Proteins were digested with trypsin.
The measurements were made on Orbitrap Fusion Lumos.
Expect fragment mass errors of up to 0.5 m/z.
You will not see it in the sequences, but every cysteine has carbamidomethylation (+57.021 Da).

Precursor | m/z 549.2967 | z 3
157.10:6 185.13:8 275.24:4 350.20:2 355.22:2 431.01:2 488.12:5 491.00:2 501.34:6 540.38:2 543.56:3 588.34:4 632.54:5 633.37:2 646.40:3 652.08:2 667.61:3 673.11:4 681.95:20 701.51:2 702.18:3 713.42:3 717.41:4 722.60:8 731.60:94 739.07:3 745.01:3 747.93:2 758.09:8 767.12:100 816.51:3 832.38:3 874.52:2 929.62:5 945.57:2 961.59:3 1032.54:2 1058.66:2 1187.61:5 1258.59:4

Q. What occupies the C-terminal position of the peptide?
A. K (lysine).

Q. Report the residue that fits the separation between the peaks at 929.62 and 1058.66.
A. The residue mass of glutamate (E) is 129.04, which matches the gap of 129.04.

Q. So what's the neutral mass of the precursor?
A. Subtract 1.00728 from the m/z and multiply the result by 3: 1644.868 Da.

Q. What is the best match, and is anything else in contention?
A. IAVVRSSTDESPEKK
Chance of being right: 0.99
Other contenders: n/a

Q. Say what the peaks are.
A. 275.24: y(2)+; 501.34: y(4)+; 588.34: y(5)+; 717.41: y(6)+; 832.38: y(7)+; 632.54: y(11)++; 681.95: y(12)++; 731.60: y(13)++; 767.12: y(14)++; 185.13: b(2)+; 713.42: b(7)+; 929.62: b(9)+; 1058.66: b(10)+; 157.10: a(2)+

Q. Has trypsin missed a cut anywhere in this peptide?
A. 2 altogether: after R5 and K14.